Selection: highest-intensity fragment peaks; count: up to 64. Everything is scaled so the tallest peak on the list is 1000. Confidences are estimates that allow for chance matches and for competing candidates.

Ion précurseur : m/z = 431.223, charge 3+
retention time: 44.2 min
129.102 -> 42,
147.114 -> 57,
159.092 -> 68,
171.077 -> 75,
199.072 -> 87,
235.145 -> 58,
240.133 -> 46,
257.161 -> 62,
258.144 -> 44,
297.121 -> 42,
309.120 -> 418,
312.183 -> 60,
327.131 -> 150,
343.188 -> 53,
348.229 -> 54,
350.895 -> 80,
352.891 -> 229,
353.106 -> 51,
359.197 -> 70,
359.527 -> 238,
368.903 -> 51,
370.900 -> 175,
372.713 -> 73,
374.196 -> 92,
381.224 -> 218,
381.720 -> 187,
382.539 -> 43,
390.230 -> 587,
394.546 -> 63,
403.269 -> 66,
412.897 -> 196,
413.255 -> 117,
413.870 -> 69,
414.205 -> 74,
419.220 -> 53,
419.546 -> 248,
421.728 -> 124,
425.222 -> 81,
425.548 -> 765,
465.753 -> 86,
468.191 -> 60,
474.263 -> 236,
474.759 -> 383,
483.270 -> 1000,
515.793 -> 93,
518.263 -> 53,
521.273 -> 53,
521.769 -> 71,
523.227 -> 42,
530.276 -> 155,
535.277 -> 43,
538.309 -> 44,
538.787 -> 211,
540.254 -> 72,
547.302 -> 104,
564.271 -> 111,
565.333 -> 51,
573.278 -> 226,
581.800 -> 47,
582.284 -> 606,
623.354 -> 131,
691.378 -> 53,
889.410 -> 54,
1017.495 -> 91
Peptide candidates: {"(pyro)-QSQWRGYKQK": "confident"}
Formula: C58H86N18O16 | Share of listed intensity explained: 55% | Backbone bonds with an ion: 7 of 9 | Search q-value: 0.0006 | Protein's organism: Homo sapiens
Peak annotations:
129.102 -> 42 <y1-H2O>,
147.114 -> 57 <y1>,
159.092 -> 68 <imm(W)>,
171.077 -> 75 <a2>,
199.072 -> 87 <b2>,
235.145 -> 58 <?>,
240.133 -> 46 <?>,
257.161 -> 62 <y2-H2O>,
258.144 -> 44 <y2-NH3>,
297.121 -> 42 <?>,
309.120 -> 418 <b3-H2O>,
312.183 -> 60 <y5++>,
327.131 -> 150 <b3>,
343.188 -> 53 <internal-WR>,
348.229 -> 54 <?>,
350.895 -> 80 <?>,
352.891 -> 229 <?>,
353.106 -> 51 <?>,
359.197 -> 70 <?>,
359.527 -> 238 <?>,
368.903 -> 51 <?>,
370.900 -> 175 <?>,
372.713 -> 73 <?>,
374.196 -> 92 <?>,
381.224 -> 218 <?>,
381.720 -> 187 <y6-NH3++>,
382.539 -> 43 <?>,
390.230 -> 587 <y6++>,
394.546 -> 63 <?>,
403.269 -> 66 <y3>,
412.897 -> 196 <?>,
413.255 -> 117 <?>,
413.870 -> 69 <?>,
414.205 -> 74 <?>,
419.220 -> 53 <?>,
419.546 -> 248 <?>,
421.728 -> 124 <?>,
425.222 -> 81 <precursor-H2O+++>,
425.548 -> 765 <precursor-NH3+++>,
465.753 -> 86 <?>,
468.191 -> 60 <?>,
474.263 -> 236 <?>,
474.759 -> 383 <y7-NH3++>,
483.270 -> 1000 <y7++>,
515.793 -> 93 <?>,
518.263 -> 53 <?>,
521.273 -> 53 <?>,
521.769 -> 71 <?>,
523.227 -> 42 <?>,
530.276 -> 155 <?>,
535.277 -> 43 <?>,
538.309 -> 44 <?>,
538.787 -> 211 <y8-NH3++>,
540.254 -> 72 <?>,
547.302 -> 104 <y8++>,
564.271 -> 111 <b9-H2O++>,
565.333 -> 51 <?>,
573.278 -> 226 <b9++>,
581.800 -> 47 <?>,
582.284 -> 606 <?>,
623.354 -> 131 <y5>,
691.378 -> 53 <?>,
889.410 -> 54 <b7>,
1017.495 -> 91 <b8>

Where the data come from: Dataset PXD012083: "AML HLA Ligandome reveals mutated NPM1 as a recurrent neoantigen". Sample organism: Homo sapiens. The sample: material: peripheral blood mononuclear cells; clinical group: acute myeloid leukemia; extract: HLA-bound peptides (immunoprecipitation). No protease was added before measurement. Fragmentation = CID.